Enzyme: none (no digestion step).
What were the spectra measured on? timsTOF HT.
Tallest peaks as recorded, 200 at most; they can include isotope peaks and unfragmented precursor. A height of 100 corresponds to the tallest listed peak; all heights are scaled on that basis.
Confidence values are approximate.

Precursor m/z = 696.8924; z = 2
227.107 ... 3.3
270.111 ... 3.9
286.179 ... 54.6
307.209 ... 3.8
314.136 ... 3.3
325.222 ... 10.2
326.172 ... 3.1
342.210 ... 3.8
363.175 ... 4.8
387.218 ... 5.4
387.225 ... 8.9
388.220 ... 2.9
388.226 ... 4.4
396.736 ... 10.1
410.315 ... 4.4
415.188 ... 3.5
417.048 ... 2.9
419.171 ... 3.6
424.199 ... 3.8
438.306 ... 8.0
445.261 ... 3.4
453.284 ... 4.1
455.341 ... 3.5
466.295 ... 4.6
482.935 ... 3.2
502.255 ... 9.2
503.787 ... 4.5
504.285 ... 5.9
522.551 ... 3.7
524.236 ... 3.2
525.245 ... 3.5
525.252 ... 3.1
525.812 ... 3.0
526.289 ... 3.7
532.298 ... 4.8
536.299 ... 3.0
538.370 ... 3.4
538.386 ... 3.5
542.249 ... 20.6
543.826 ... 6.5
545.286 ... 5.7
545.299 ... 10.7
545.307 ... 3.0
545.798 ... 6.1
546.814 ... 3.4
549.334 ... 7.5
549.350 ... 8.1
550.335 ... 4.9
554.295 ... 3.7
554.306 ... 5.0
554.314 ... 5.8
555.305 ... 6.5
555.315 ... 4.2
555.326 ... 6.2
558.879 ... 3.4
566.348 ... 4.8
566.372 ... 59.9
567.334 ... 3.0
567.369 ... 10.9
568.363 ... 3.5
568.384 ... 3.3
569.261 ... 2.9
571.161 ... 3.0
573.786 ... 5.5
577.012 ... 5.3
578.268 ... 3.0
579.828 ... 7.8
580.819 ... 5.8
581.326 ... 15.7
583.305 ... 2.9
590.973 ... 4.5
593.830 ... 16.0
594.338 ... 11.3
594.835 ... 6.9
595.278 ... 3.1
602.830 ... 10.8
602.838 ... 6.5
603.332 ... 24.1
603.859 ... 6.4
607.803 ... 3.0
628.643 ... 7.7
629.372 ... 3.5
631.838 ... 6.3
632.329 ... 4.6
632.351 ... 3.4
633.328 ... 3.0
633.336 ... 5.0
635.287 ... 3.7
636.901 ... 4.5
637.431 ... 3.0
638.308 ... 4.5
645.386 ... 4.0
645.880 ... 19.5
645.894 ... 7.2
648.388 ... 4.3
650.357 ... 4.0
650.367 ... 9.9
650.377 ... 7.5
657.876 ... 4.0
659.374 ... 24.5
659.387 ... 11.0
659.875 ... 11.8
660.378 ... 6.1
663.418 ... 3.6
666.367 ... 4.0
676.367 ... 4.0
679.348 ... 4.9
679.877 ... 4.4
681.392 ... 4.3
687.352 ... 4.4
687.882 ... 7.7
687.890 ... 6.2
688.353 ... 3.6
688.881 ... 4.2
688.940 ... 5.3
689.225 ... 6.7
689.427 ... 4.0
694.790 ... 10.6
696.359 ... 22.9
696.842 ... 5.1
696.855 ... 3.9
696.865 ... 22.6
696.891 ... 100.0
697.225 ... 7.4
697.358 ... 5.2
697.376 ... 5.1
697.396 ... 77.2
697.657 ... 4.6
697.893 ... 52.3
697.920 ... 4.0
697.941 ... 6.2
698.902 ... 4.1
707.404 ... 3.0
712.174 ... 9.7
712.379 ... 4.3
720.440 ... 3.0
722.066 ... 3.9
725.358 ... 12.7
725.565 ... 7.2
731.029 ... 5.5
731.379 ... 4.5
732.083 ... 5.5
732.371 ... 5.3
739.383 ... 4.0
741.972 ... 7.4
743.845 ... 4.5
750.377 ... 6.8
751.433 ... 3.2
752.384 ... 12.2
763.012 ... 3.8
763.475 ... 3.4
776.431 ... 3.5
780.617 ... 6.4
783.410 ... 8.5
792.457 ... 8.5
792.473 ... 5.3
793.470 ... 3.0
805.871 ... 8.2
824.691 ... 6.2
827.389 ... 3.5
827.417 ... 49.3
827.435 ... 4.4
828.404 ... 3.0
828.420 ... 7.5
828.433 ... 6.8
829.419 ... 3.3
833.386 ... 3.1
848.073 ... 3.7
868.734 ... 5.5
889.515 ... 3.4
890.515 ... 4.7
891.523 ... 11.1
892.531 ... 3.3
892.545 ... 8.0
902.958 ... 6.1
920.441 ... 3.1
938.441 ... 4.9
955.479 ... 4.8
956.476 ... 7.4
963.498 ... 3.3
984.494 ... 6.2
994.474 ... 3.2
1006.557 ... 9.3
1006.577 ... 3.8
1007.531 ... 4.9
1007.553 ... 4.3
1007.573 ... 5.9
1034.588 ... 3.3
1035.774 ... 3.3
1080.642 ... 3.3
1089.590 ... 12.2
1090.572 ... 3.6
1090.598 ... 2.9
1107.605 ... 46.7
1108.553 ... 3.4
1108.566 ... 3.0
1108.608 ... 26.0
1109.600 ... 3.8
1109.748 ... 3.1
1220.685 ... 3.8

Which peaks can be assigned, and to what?
286.179: y3
307.209: b3-H2O
314.136: internal DTP
325.222: b3
326.172: internal PEV
387.225: y4
388.226: y4 iso1
396.736: b7++
410.315: a4
438.306: b4
502.255: y5
503.787: b9++
538.370: a5
542.249: internal PEVDT
545.299: b10-H2O++
545.798: b10-H2O++ iso1
549.334: b5-NH3
550.335: b5-NH3 iso1
554.306: b10++
566.372: b5
583.305: y6-H2O
593.830: b11-H2O++
602.830: b11++
650.367: b12-H2O++
659.374: b12++
659.875: b12++ iso1
660.378: b12++ iso2
663.418: b6
687.882: precursor-H2O++
696.891: precursor++
792.457: b7
827.417: y8
828.420: y8 iso1
829.419: y8 iso2
891.523: b8
892.531: b8 iso1
938.441: y9-NH3
955.479: y9
1006.557: b9
1007.553: b9 iso1
1089.590: b10-H2O
1090.572: b10-NH3
1090.598: b10-H2O iso1
1107.605: b10
1108.608: b10 iso1

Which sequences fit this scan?
PKVIQPEVDTPLG [confident, 99%]

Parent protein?
Carboxylesterase 3B (Ces3b, Q8VCU1), residues 32 to 44.